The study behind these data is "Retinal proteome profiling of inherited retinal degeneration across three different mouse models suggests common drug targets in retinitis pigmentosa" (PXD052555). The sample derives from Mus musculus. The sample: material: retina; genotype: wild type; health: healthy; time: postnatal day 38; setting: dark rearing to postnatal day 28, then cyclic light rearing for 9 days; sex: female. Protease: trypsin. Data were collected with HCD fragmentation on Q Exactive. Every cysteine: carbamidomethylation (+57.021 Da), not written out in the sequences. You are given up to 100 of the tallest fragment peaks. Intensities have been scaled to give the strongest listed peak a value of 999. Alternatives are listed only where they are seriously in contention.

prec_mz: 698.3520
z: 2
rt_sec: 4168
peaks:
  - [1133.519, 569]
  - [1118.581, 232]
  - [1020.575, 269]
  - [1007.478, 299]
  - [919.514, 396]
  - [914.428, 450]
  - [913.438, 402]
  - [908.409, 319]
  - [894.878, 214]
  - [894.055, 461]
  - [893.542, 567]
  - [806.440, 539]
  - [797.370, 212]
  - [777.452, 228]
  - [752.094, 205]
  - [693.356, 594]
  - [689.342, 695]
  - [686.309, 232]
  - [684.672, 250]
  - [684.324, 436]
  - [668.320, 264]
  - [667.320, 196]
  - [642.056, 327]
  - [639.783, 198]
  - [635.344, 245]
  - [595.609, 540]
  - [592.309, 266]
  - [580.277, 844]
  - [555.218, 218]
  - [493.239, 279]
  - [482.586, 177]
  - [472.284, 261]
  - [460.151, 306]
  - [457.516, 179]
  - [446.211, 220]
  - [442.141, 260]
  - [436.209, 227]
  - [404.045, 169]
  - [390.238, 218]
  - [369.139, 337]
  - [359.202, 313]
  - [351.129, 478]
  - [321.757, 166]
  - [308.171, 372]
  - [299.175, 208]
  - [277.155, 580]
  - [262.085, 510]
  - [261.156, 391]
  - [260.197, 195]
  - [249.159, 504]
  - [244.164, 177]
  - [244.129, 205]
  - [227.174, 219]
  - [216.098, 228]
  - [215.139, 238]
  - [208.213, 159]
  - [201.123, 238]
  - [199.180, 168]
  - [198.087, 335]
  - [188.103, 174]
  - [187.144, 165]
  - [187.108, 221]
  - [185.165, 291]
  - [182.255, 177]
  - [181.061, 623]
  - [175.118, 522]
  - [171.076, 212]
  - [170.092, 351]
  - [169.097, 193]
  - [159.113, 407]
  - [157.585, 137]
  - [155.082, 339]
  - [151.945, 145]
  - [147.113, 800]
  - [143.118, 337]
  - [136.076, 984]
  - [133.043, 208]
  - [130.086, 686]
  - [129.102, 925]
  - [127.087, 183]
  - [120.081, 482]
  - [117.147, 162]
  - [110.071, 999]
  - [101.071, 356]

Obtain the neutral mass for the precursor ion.
From (m/z − 1.00728) × 2 we get 1394.689 Da.

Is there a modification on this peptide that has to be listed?
No, none to report.

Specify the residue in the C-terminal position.
K, that is, lysine.

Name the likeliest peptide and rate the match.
{"QSCTILISTMNK": "99%"}

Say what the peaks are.
101.071 [a1] | 129.102 [y1-H2O] | 130.086 [y1-NH3] | 133.043 [Imm-C(cam)] | 147.113 [y1] | 188.103 [a2] | 198.087 [b2-H2O] | 216.098 [b2] | 244.129 [y2-NH3] | 261.156 [y2] | 460.151 [b4-NH3] | 493.239 [y4] | 580.277 [y5] | 686.309 [b6-NH3] | 689.342 [precursor-H2O++] | 693.356 [y6] | 806.440 [y7] | 919.514 [y8] | 1020.575 [y9]

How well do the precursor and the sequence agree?
The m/z should be 698.3522 in theory, so the error is -0.2 ppm.